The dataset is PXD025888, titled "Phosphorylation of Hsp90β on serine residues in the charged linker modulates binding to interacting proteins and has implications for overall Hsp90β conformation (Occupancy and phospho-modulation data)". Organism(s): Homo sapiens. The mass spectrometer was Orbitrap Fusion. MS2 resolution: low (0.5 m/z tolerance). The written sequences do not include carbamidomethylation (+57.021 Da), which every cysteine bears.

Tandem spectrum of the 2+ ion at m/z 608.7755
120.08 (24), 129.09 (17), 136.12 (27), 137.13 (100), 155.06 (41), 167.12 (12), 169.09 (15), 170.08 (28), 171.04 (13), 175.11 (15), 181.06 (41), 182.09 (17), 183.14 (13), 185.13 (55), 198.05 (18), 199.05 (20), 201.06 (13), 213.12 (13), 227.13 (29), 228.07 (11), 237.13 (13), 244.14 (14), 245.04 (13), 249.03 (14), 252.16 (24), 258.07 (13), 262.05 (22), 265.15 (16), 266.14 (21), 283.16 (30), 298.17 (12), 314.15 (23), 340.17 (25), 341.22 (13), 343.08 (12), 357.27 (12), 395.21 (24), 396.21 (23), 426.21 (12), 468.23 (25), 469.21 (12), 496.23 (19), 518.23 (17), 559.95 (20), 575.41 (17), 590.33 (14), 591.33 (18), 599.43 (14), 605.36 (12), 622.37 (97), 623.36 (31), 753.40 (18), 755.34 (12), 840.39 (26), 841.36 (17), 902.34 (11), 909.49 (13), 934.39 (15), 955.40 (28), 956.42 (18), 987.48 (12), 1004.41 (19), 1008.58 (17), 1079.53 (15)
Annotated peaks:
y1 +K[Label:13C(6)15N(2)] 155.06
y2 +Q 283.16
y3 +L 396.21
y5 +PE 622.37
y6 +M 753.40
y7 +S 840.39
y8 +D 955.40
b2 +NM[Oxidation] 262.05
b8 934.39
y1-18 137.13
y2-18 265.15
y2-17 266.14
b2-18 244.14
y5 M+1 623.36
y7 M+1 841.36
y8 M+1 956.42
Best match: NM[Oxidation]DSMPELQK[Label:13C(6)15N(2)] [very high, 99%]
Monoisotopic mass: 1215.5355 Da; Error: +0.8 ppm; Share of listed intensity explained: 38%; Cleavages seen: 7 of 9; From protein: Regulator of nonsense transcripts 1 (UPF1, Q92900); Residues whose order the peaks leave open: N1-M2, P6-E7